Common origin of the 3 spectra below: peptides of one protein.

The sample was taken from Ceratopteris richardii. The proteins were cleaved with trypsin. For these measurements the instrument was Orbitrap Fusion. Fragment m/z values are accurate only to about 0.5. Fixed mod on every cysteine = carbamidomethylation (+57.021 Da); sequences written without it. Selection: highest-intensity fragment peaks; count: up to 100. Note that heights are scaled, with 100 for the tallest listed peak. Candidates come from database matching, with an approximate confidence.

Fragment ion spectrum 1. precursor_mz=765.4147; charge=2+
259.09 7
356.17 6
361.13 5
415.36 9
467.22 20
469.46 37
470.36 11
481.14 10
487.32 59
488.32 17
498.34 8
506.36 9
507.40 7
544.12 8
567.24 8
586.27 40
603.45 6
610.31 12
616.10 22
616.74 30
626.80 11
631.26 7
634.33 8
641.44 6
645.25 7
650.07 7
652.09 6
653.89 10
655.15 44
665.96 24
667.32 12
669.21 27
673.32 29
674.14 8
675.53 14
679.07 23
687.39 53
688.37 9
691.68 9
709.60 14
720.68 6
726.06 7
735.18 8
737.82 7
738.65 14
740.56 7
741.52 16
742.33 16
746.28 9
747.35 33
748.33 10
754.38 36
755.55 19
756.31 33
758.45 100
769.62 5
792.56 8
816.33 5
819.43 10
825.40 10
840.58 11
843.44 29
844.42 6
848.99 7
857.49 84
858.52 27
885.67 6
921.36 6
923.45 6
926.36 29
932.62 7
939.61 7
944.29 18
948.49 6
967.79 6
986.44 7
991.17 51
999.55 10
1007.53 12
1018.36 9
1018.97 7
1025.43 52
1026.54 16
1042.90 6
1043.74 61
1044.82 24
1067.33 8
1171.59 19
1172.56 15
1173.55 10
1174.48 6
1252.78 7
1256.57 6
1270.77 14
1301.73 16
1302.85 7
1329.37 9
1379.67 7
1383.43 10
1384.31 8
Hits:
1) EVEEWVATVQVLK 0.99
Labelled peaks: 586.27 (y5+); 687.39 (y6+); 758.45 (y7+); 857.49 (y8+); 1043.74 (y9+); 1301.73 (y11+); 673.32 (b5+); 843.44 (b7+); 944.29 (b8+); 1171.59 (b10+); 1270.77 (b11+); 740.56 (y7-H2O+); 741.52 (y7-NH3+); 840.58 (y8-NH3+); 655.15 (b5-H2O+); 754.38 (b6-H2O+); 825.40 (b7-H2O+); 926.36 (b8-H2O+); 1025.43 (b9-H2O+); 1252.78 (b11-H2O+); 645.25 (a5+); 469.46 (y4-H2O+ or b4-H2O+); 487.32 (y4+ or b4+); 756.31 (precursor-H2O++); 674.14 (b5+ iso1); 688.37 (y6+ iso1); 755.55 (b6-H2O+ iso1); 844.42 (b7+ iso1); 858.52 (y8+ iso1); 1026.54 (b9-H2O+ iso1); 1044.82 (y9+ iso1); 1302.85 (y11+ iso1)

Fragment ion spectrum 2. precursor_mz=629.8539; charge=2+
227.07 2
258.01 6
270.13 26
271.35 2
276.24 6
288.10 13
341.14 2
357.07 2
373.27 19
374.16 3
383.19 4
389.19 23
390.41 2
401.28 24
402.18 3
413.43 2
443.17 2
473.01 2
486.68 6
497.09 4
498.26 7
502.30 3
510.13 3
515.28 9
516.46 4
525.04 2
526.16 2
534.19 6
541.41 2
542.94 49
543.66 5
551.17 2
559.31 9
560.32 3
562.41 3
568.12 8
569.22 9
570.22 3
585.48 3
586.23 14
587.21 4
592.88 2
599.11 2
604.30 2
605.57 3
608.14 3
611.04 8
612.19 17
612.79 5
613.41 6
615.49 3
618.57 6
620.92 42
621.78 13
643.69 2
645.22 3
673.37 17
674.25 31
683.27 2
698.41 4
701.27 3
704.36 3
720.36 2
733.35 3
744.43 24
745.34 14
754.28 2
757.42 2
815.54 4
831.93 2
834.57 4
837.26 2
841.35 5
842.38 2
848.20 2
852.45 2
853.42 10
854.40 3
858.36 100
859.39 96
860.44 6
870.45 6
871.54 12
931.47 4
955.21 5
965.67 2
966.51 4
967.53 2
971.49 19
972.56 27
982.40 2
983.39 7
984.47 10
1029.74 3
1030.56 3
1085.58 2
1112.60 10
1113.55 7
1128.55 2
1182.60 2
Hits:
1) SSLINANGIIEK 0.99
Labelled peaks: 276.24 (y2+); 389.19 (y3+); 502.30 (y4+); 559.31 (y5+); 673.37 (y6+); 744.43 (y7+); 858.36 (y8+); 971.49 (y9+); 542.94 (y10++); 288.10 (b3+); 401.28 (b4+); 515.28 (b5+); 586.23 (b6+); 757.42 (b8+); 870.45 (b9+); 1112.60 (b11+); 270.13 (b3-H2O+); 383.19 (b4-H2O+); 498.26 (b5-NH3+); 569.22 (b6-NH3+); 683.27 (b7-NH3+); 852.45 (b9-H2O+); 853.42 (b9-NH3+); 966.51 (b10-NH3+); 620.92 (precursor-H2O++); 402.18 (b4+ iso1); 516.46 (b5+ iso1); 560.32 (y5+ iso1); 570.22 (b6-NH3+ iso1); 587.21 (b6+ iso1); 745.34 (y7+ iso1); 854.40 (b9-NH3+ iso1); 967.53 (b10-NH3+ iso1); 1113.55 (b11+ iso1)

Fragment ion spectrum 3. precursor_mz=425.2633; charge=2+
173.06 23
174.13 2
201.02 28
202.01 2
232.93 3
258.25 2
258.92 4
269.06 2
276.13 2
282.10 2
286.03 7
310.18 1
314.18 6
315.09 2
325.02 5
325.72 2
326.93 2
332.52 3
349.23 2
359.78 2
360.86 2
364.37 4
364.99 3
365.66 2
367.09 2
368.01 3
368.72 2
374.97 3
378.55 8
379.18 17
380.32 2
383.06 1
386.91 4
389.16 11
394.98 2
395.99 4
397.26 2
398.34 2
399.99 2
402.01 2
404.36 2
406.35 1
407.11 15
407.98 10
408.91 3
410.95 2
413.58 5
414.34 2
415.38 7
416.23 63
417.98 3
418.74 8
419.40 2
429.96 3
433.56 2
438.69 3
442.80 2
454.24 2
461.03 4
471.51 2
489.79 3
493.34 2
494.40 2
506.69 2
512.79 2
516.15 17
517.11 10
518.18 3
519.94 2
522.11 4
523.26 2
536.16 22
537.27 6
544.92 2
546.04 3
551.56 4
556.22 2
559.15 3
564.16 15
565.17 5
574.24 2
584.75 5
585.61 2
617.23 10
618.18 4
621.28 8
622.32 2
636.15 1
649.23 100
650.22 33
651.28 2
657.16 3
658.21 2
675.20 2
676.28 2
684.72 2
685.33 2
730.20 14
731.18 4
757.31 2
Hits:
1) TVLFLTR 0.98
Labelled peaks: 276.13 (y2+); 389.16 (y3+); 536.16 (y4+); 649.23 (y5+); 201.02 (b2+); 314.18 (b3+); 173.06 (a2+); 286.03 (a3+); 416.23 (precursor-H2O++); 537.27 (y4+ iso1); 650.22 (y5+ iso1)

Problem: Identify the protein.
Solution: Lipoxygenase (KP509_38G012900, A0A8T2Q1X5).

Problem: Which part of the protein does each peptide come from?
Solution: EVEEWVATVQVLK (77-89), TVLFLTR (491-497), SSLINANGIIEK (601-612).

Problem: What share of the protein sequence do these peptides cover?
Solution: The peptides include 32 of the 905 residues of the protein (4%).